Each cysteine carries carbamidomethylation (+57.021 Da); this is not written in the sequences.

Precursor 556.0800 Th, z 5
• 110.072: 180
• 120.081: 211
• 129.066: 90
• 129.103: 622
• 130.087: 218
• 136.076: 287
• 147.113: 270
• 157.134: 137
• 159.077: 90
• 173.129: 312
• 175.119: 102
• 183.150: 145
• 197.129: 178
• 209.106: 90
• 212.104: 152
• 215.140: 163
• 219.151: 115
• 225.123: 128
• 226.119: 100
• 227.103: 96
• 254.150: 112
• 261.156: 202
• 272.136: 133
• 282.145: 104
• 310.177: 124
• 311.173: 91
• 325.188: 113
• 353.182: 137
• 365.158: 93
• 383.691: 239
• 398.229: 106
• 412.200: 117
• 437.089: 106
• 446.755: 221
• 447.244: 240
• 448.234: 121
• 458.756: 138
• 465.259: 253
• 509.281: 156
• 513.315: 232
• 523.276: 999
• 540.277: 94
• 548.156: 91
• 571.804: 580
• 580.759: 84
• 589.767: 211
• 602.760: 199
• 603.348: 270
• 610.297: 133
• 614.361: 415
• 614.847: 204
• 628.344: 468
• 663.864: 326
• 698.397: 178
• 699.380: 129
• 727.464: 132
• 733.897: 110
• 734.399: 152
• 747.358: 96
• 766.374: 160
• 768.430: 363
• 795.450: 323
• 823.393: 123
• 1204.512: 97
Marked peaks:
* 147.113 = y1
* 261.156 = y2
* 610.297 = y4
* 747.358 = y5
* 589.767 = y10²⁺
* 129.103 = y1-H2O
* 130.087 = y1-NH3
* 580.759 = y10-H2O²⁺
* 110.072 = Imm-H
* 136.076 = Imm-Y
Candidates:
1. [+42.0106]-RDGKVVYGEPIAASLGTDGTHYWNK (tentative)
2. QELEAKMDEQKNHHQQQVDSIIK (doubtful)

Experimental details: Derived from Homo sapiens. The enzyme used for digestion was trypsin. Spectra were acquired by HCD fragmentation.